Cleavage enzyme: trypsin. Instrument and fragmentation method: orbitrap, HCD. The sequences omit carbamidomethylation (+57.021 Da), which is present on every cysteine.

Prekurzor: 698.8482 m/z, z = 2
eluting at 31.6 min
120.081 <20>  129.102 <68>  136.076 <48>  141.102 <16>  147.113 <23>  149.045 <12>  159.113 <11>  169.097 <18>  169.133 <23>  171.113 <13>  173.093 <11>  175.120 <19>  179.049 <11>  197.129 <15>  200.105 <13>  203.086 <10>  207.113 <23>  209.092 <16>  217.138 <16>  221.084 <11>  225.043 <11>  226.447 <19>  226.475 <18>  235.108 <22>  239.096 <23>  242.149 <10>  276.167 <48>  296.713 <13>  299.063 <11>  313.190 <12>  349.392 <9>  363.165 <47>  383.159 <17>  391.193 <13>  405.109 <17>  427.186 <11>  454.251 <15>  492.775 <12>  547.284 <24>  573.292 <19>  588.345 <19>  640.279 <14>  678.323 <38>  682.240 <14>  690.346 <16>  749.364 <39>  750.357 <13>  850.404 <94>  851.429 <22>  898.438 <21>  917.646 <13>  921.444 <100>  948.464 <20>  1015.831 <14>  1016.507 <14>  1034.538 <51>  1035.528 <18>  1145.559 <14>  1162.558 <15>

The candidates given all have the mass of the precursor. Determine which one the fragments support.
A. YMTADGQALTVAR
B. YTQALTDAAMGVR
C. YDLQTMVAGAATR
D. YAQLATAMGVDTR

It's D: YAQLATAMGVDTR.

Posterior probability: 99%
Fragment ions: 175.120 y1; 276.167 y2; 391.193 y3; 678.323 y6; 749.364 y7; 921.444 y9; 1034.538 y10; 235.108 b2; 363.165 b3; 547.284 b5; 850.404 b8; 1016.507 y10-H2O; 1145.559 y11-NH3; 573.292 y11-NH3++; 207.113 a2; 690.346 precursor-NH3++; 173.093 int. AT; 203.086 int. AM; 242.149 int. QL; 136.076 Y immonium